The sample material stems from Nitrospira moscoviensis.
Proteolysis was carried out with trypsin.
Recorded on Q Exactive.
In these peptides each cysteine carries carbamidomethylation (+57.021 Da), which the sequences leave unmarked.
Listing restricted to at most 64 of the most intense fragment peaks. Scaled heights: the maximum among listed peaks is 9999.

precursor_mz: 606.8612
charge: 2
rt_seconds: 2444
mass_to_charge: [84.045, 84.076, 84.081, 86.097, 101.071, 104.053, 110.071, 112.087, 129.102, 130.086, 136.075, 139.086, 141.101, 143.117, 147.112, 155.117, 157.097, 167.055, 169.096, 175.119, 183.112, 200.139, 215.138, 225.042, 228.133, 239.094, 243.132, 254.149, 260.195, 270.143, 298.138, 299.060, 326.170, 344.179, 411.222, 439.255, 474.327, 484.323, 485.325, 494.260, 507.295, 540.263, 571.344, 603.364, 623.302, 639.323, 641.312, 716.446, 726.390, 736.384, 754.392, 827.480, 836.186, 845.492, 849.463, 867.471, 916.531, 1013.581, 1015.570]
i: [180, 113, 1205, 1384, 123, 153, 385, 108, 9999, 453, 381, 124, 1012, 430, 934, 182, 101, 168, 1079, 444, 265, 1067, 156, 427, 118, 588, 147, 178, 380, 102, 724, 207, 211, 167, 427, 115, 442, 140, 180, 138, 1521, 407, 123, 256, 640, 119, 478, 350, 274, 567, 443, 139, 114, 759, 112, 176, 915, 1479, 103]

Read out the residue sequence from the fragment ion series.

Precursor: m/z 606.8612; charge: 2+; neutral mass: 1211.708 Da.

y ladder, starting at 19.018 for water plus a proton, read from the C-terminus:
y1 147.112: +128.094 = K
y2 260.195: +113.083 = L/I
y4 474.327: +214.132 = a gap that could be L/I + T
y5 603.364: +129.037 = E
y6 716.446: +113.082 = L/I
y7 845.492: +129.046 = E
y8 916.531: +71.039 = A
y9 1013.581: +97.050 = P
Delta mass, final y ion to intact peptide (MH+): 199.13 = a gap that could be A + K

Result: <199.13>PAELE<214.132>LK, incomplete where a mass is shown. L is written for L/I.

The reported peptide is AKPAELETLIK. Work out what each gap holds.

199.13 Da is AK, whose residues add up to 199.132.
214.132 Da is TL, whose residues add up to 214.132.
Calculated mass 1211.713 Da; observed 1211.708 Da.

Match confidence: very high
Peak annotations:
129.102 → y1-H2O
507.295 → y9 2+
1013.581 → y9
86.097 → Imm-L/I
84.081 → Imm-K-NH3
200.139 → b2
147.112 → y1
916.531 → y8
845.492 → y7
298.138 → PAE internal
641.312 → PAELET internal
130.086 → y1-NH3
474.327 → y4
411.222 → PAEL internal
540.263 → PAELE internal
260.195 → y2
716.446 → y6
183.112 → b2-NH3
603.364 → y5
326.170 → LET-H2O internal
84.045 → Imm-E-H2O
344.179 → LET internal
827.480 → y7-H2O
571.344 → y10 2+